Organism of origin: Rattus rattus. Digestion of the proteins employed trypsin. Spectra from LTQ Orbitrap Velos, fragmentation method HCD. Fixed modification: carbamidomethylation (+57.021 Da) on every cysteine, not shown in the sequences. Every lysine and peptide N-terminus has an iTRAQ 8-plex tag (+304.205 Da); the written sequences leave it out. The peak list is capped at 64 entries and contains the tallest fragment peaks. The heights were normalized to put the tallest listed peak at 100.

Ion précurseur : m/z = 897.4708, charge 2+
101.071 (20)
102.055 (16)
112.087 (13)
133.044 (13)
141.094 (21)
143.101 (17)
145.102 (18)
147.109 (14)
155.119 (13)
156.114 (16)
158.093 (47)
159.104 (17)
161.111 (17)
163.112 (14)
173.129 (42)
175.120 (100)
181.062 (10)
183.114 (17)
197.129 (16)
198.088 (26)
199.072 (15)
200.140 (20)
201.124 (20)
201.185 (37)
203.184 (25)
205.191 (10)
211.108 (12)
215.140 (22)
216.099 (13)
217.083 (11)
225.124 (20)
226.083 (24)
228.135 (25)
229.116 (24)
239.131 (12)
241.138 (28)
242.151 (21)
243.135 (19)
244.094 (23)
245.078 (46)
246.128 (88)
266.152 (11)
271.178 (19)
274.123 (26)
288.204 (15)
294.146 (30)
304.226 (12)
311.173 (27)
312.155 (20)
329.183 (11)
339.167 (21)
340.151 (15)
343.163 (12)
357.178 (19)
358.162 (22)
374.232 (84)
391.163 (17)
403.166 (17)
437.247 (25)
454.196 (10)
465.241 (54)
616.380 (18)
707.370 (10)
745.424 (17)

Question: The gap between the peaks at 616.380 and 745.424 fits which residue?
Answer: A residue mass of 129.043, that of glutamate (E), matches the observed gap of 129.044.

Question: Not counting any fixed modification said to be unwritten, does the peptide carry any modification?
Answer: None.

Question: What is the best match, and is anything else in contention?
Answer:
* CIENLDELQSLR	firm

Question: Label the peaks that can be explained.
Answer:
Imm-Q 101.07
Imm-E 102.06
Imm-R-NH3 112.09
Imm-C(cam) 133.04
y1-NH3+ 158.09
y1+ 175.12
y2-NH3+ 271.18
y2+ 288.20
internal LQS-H2O 311.17
internal LQS 329.18
internal IEN-H2O 339.17
internal LDE-H2O 340.15
internal NLD 343.16
internal IEN 357.18
internal LDE 358.16
a1+ 437.25
b1+ 465.24
y5+ 616.38
b3+ 707.37
y6+ 745.42

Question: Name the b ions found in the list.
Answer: b1 and b3.

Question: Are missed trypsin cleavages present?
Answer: None present.